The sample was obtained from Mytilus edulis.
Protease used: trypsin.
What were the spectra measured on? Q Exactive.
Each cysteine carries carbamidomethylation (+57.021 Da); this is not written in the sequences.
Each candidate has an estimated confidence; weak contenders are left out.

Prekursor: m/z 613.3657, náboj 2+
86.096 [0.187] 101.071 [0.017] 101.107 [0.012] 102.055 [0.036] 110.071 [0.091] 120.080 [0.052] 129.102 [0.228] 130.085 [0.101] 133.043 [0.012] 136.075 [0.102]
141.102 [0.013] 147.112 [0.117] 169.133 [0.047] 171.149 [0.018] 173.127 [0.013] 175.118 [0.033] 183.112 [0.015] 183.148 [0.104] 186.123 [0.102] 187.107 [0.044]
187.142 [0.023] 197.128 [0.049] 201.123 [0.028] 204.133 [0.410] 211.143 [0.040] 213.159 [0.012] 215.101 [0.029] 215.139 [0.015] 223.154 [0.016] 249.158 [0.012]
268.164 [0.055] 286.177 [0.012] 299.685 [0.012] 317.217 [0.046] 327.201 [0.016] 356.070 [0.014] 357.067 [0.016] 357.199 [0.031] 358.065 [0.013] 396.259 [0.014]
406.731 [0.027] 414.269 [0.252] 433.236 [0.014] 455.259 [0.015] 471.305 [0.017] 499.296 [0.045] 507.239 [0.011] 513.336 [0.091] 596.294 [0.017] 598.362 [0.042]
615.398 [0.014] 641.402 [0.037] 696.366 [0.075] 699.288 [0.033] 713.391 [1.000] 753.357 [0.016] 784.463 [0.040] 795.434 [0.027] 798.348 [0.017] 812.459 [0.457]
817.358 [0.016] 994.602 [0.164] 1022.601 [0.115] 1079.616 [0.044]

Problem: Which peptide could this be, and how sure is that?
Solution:
1. RTGAIVDVPIGK: 99%

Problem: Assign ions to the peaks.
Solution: immonium L/I = 86.096 | immonium K = 101.107 | y1-H2O = 129.102 | y1-NH3 = 130.085 | y1 = 147.112 | internal-VP-CO = 169.133 | internal-PI-CO = 183.148 | y2-H2O = 186.123 | y2-NH3 = 187.107 | internal-VP = 197.128 | y2 = 204.133 | internal-PI = 211.143 | internal-IV = 213.159 | internal-VD = 215.101 | internal-PIG = 268.164 | b6 2+ = 299.685 | y3 = 317.217 | b7 2+ = 357.199 | y4-H2O = 396.259 | b8 2+ = 406.731 | y4 = 414.269 | b9 2+ = 455.259 | a5 = 471.305 | b5 = 499.296 | y5 = 513.336 | b6 = 598.362 | b7-NH3 = 696.366 | b7 = 713.391 | a8 = 784.463 | b8-NH3 = 795.434 | b8 = 812.459 | a10 = 994.602 | b10 = 1022.601 | b11 = 1079.616